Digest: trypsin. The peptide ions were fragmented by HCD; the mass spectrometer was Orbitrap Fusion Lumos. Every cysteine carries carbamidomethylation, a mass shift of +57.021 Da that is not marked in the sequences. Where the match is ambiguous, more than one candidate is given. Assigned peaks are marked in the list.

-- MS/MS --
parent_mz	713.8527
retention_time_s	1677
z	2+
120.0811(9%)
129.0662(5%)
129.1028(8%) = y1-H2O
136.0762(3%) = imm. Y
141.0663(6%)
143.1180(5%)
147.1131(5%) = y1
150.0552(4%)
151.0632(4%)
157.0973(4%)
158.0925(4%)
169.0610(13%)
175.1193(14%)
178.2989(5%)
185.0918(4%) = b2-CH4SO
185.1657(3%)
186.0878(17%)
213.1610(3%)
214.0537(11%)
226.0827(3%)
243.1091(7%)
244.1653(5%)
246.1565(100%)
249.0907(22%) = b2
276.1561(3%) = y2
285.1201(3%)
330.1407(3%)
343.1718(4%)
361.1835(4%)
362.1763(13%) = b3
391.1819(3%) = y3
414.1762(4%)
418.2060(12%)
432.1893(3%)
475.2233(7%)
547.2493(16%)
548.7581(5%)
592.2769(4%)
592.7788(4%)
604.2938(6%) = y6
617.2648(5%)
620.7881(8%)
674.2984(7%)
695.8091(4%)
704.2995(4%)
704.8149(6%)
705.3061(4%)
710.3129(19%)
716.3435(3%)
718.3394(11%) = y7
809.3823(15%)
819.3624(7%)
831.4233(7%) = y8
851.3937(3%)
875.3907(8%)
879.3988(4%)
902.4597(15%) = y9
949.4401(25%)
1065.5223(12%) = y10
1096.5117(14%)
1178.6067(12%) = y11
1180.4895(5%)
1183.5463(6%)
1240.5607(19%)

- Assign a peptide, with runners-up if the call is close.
  TM[+15.9949]LYAINGGVDEK
Assignment confidence: near certain, 99%